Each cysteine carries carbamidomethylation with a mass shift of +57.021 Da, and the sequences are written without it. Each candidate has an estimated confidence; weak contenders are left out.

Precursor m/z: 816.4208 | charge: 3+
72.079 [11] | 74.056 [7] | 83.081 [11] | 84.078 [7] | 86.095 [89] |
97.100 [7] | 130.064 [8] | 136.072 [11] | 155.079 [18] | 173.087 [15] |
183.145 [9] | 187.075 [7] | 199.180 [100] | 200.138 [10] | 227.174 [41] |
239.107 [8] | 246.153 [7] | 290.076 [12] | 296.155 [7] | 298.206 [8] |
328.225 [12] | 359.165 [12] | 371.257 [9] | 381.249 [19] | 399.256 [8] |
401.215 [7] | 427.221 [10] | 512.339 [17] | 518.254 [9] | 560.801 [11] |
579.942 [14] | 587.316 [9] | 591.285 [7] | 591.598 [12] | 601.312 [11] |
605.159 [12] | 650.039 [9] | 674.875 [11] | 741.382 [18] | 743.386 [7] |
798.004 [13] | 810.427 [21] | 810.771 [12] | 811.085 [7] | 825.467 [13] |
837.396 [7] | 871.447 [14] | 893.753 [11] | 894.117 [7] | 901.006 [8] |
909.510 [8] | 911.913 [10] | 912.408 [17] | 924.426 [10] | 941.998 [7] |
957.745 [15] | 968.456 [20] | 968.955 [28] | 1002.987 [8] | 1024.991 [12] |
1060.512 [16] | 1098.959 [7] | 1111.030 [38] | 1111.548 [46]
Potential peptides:
1. LLTALICEYLEWAQLNHTMK - 90%
Modifications: only the fixed ones | Formula: C111H175N27O31S2 | Calculated monoisotopic mass: 2446.2389 Da | Mass error: +0.7 ppm | Intensity explained: 54% | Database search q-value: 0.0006 | Protein: FGFR1 oncogene partner (L484_017238, W9RFJ1) | Residues: 76-95 | Residues whose order the peaks leave open: C7-A13, L15-K20
Identified fragments:
199.180: a2
86.095: immonium L/I
1111.548: y9-NH3
227.174: b2
1111.030: y18++
968.955: y15++ isotope
810.427: precursor-H2O+++
968.456: y15++
381.249: b4-H2O
512.339: b5
912.408: y14++ isotope
1060.512: y17++
871.447: y7
328.225: b3
1024.991: y16++
427.221: y7-H2O++
911.913: y14++
399.256: b4
743.386: y6

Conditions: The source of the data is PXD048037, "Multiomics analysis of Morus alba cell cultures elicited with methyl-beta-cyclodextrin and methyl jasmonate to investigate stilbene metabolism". The sample originates from Morus alba. Conditions of this sample: material: suspension culture cells; extract: total protein, phenol extraction, tryptic digest. Enzyme: trypsin. Setup: 6550 iFunnel Q-TOF LC/MS, CID.